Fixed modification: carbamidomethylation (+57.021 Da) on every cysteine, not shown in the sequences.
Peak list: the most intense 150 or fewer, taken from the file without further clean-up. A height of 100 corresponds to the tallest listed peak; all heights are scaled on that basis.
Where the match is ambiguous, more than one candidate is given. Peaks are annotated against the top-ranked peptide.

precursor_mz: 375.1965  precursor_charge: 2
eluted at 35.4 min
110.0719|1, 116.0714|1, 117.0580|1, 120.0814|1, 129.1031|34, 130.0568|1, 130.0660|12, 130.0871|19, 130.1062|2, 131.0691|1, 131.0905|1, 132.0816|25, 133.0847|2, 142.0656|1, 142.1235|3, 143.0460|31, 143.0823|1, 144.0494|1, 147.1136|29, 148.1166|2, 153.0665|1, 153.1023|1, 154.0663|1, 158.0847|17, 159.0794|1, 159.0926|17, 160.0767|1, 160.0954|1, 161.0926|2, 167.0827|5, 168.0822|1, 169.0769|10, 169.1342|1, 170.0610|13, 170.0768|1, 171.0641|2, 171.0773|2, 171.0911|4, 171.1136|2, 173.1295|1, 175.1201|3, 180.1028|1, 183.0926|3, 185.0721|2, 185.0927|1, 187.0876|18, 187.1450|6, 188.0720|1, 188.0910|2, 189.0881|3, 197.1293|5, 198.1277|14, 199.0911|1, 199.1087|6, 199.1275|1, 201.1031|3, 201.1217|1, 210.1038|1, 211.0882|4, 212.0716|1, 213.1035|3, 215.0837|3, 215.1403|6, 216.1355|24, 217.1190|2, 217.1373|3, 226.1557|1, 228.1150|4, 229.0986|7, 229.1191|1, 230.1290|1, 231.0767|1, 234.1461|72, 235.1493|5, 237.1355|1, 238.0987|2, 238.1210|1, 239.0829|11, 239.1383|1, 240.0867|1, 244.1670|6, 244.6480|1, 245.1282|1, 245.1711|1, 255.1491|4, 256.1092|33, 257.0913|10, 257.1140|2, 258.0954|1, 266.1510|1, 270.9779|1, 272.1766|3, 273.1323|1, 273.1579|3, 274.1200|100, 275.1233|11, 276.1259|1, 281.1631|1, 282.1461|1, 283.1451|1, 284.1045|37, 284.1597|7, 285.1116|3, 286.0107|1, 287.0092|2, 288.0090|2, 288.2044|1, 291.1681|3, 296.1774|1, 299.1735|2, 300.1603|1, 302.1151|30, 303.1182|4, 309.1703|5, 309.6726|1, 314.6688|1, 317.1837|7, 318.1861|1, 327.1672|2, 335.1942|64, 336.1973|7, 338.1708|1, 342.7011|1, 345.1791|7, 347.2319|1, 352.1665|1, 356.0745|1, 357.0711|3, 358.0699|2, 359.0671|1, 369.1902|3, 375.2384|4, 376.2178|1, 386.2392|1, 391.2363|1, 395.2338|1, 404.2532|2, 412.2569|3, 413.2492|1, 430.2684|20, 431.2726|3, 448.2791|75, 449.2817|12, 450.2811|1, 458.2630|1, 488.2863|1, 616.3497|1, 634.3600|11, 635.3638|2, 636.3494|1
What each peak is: 147.11 (y1); 234.15 (y2); 335.19 (y3); 448.28 (y4); 634.36 (y5); 302.12 (b2); 129.10 (y1-H2O); 130.09 (y1-NH3); 216.14 (y2-H2O); 217.12 (y2-NH3); 317.18 (y3-H2O); 430.27 (y4-H2O); 616.35 (y5-H2O); 309.17 (y5-NH3²⁺); 284.10 (b2-H2O); 274.12 (a2); 161.09 (internal TS-CO); 171.08 (internal TS-H2O); 187.15 (internal IT-CO); 189.09 (internal TS); 197.13 (internal IT-H2O); 215.14 (internal IT); 159.09 (immonium W); 131.09 (y1-NH3 13C); 148.12 (y1 13C); 160.10 (immonium W 13C); 217.14 (y2-H2O 13C); 235.15 (y2 13C); 275.12 (a2 13C); 276.13 (a2 13C2); 303.12 (b2 13C); 309.67 (y5-NH3²⁺ 13C); 318.19 (y3-H2O 13C); 336.20 (y3 13C); 431.27 (y4-H2O 13C); 449.28 (y4 13C); 450.28 (y4 13C2); 635.36 (y5 13C)
First choice: N(deam)WITSK, firm, 99%
PTMs: deamidation on N1
Calculated monoisotopic mass: 748.3756 Da
Error: +3.9 ppm
Backbone bonds with an ion: 5 of 5
From protein: Transmembrane protease serine 11B (TMPRSS11B, Q86T26)
Position in protein: 408-413
Species: Homo sapiens
Order taken from the database: none

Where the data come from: Taxonomy: Homo sapiens. Enzyme: trypsin. Fragmented by HCD.